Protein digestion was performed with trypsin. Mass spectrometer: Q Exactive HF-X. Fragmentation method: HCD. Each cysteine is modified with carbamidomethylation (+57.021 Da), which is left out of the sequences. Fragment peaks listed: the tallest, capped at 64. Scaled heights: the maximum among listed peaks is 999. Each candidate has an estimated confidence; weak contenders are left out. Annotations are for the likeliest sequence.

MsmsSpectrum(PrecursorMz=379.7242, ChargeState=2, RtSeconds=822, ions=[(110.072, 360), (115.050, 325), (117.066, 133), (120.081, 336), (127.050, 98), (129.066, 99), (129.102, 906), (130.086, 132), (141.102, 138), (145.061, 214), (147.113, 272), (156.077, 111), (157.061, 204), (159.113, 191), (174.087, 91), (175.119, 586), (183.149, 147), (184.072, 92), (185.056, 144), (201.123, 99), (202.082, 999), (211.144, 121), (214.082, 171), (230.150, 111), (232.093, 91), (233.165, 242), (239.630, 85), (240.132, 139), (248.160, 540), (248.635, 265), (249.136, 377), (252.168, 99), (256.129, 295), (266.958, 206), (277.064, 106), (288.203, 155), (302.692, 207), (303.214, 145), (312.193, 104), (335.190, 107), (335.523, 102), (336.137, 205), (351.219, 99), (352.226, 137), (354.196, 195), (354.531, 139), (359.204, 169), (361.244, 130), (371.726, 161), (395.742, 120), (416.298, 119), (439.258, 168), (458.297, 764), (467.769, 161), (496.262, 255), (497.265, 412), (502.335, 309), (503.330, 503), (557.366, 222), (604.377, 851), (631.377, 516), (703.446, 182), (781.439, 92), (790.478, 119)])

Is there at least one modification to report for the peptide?
No, nothing to report.

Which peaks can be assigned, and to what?
129.102 y(1)-H2O
130.086 y(1)-NH3
147.113 y(1)
174.087 a(2)
184.072 b(2)-H2O
185.056 b(2)-NH3
202.082 b(2)
230.150 y(2)-H2O
248.160 y(2)
312.193 int PIT
361.244 y(3)
458.297 y(4)
557.366 y(5)

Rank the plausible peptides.
SNVPITK
Match probability: 99%
Other contenders: nothing close

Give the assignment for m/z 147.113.
At m/z 147.113: y(1), corresponding to the last residue (K), charge 1+.

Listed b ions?
b2.

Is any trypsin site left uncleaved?
Count: 0.

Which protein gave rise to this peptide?
-domain-containing protein (A0A0F7STP6), residues 1279 to 1285.